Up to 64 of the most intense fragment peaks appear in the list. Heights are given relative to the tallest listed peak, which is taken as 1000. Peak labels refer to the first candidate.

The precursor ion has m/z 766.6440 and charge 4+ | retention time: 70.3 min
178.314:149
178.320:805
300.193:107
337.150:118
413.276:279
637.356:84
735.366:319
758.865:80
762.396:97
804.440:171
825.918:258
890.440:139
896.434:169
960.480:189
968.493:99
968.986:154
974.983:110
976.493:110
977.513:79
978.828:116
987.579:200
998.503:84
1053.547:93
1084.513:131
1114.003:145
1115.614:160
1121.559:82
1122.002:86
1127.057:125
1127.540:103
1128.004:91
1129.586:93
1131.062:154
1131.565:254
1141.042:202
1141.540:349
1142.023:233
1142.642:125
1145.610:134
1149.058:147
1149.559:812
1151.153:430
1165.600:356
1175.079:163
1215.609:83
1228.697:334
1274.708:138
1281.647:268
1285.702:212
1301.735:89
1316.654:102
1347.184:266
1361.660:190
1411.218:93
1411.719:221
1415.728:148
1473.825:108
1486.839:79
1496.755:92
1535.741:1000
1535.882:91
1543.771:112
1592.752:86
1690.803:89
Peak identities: {"300.193": "int VSL", "337.150": "b3-H2O+", "637.356": "z11++", "735.366": "c6+", "804.440": "z7+", "825.918": "z14++", "890.440": "z15++", "896.434": "c15++", "960.480": "c16++", "968.493": "z16++", "968.986": "z16++ 13C", "976.493": "y16++", "1129.586": "c10+", "1131.062": "c19++", "1131.565": "c19++ 13C", "1145.610": "z10+", "1165.600": "z20++", "1274.708": "z11+H+", "1281.647": "c22++", "1347.184": "z23++", "1361.660": "c23++", "1411.218": "z24++", "1411.719": "z24++ 13C", "1543.771": "c13+", "1690.803": "c14+"}
Top candidate: EPQVYTLPPSREEM[Oxidation]TKNQVSLTC[Carbamidomethyl]LVK
Est. probability: 0.99
Mods: oxidation on M14 and carbamidomethylation on C23
Elemental formula: C132H219N35O44S2
Theoretical neutral mass: 3062.5417 Da
Mass error: +1.7 ppm
Intensity explained: 35%
Cleavages seen: 13 of 25
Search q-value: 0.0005
Stretches of unproven order: E1-P2, V4-T6, L7-S10, N17-V19, S20-T22, L24-K26

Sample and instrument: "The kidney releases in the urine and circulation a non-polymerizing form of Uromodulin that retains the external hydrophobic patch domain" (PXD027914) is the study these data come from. Sample: Homo sapiens. The sample: method: Orbitrap Fusion Lumos, trypsin digest, EThcD. Protein digestion was performed with trypsin. Fragmentation type: EThcD.